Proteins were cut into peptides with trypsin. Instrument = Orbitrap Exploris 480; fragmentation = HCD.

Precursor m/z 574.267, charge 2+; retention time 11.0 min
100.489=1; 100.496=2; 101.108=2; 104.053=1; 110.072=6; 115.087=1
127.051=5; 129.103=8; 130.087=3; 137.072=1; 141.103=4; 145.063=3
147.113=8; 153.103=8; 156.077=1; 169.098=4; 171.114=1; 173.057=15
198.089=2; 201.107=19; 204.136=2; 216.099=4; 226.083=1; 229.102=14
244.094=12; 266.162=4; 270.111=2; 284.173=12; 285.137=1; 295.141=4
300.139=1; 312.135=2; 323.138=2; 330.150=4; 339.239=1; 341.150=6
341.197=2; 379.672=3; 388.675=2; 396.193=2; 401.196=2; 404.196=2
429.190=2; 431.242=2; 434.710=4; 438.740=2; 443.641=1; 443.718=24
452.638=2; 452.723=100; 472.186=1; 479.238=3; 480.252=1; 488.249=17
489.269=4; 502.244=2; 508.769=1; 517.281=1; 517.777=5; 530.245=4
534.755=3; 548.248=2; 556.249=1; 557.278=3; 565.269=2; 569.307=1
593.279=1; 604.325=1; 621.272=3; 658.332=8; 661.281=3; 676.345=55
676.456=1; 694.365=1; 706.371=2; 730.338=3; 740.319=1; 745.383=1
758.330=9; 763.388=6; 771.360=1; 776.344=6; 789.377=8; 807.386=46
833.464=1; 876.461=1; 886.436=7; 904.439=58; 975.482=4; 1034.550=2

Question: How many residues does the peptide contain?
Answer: It has 11 residues.

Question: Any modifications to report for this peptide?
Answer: No modification to report.

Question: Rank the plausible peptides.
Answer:
1. GDAPMTSGFHK [0.99]

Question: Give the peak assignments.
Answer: 452.723 = y8++ | 904.439 = y8 | 676.345 = y6 | 807.386 = y7 | 443.718 = y8-H2O++ | 201.107 = int(PM-CO) | 173.057 = b2 | 229.102 = int(PM) | 284.173 = y2 | 244.094 = b3 | 658.332 = y6-H2O | 147.113 = y1 | 789.377 = y7-H2O | 129.103 = y1-H2O | 886.436 = y8-H2O | 110.072 = imm H | 341.150 = b4 | 266.162 = y2-H2O | 330.150 = int(PMT) | 169.098 = int(AP) | 216.099 = a3 | 975.482 = y9 | 141.103 = int(AP-CO) | 130.087 = y1-NH3 | 145.063 = a2 | 621.272 = int(PMTSGF) | 479.238 = y9-H2O++ | 404.196 = y7++ | 323.138 = b4-H2O | 429.190 = int(SGFH) | 431.242 = y3 | 101.108 = imm K | 104.053 = imm M | 300.139 = int(APM) | 285.137 = int(FH) | 472.186 = b5 | 226.083 = b3-H2O

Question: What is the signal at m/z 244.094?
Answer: m/z: 244.094 | Ion: b3 | Description: the first 3 residues (GDA), charge 1+